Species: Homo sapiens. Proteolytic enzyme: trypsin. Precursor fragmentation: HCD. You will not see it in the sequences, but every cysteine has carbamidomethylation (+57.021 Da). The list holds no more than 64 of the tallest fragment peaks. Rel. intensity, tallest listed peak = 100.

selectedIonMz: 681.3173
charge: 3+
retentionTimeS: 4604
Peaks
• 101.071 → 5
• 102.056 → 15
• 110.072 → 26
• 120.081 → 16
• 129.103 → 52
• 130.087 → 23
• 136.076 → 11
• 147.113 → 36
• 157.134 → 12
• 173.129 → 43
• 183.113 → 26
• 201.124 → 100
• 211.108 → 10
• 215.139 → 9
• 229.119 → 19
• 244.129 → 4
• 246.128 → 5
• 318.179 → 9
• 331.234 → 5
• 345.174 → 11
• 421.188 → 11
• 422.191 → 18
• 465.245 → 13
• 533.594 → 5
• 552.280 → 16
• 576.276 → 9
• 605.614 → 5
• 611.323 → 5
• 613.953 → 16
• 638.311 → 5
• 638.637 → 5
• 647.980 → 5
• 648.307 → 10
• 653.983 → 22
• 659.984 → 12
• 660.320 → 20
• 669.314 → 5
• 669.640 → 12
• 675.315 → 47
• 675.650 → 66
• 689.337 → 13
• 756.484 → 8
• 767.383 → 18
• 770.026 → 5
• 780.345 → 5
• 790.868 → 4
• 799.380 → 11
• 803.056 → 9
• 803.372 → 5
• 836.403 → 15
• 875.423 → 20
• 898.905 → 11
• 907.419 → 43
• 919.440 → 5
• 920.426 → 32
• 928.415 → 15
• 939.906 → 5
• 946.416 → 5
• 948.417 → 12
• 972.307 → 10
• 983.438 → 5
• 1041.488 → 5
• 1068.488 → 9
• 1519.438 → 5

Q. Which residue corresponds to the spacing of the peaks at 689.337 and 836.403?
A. The separation is 147.066, consistent with phenylalanine (F) at residue mass 147.068.

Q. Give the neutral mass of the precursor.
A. It comes to 2040.930 Da, via (m/z − 1.00728) × 3.

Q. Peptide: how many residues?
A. 18 residues.

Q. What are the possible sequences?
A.
* EVTDSRSGNIM[Oxidation]FHSFGNK, 0.99

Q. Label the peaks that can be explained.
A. 201.124 a2, 675.650 precursor-NH3^3+, 129.103 y1-H2O, 675.315 precursor-H2O^3+, 907.419 y16^2+, 147.113 y1, 110.072 immonium H, 130.087 y1-NH3, 875.423 y16-CH4SO^2+, 660.320 precursor-CH4SO^3+ M+1, 229.119 b2, 767.383 y14-CH4SO^2+, 120.081 immonium F, 552.280 y5, 836.403 y7, 102.056 a1, 928.415 b9-H2O, 465.245 y4, 689.337 y6, 659.984 precursor-CH4SO^3+, 948.417 b17^2+, 898.905 y16-NH3^2+, 345.174 y6^2+, 799.380 y14^2+, 211.108 b2-H2O, 318.179 y3, 669.314 y12-NH3^2+, 1041.488 b10-H2O, 919.440 y8-CH4SO, 946.416 b9, 780.345 b14-H2O^2+, 939.906 b17-NH3^2+, 983.438 y8, 790.868 y14-NH3^2+, 244.129 y2-NH3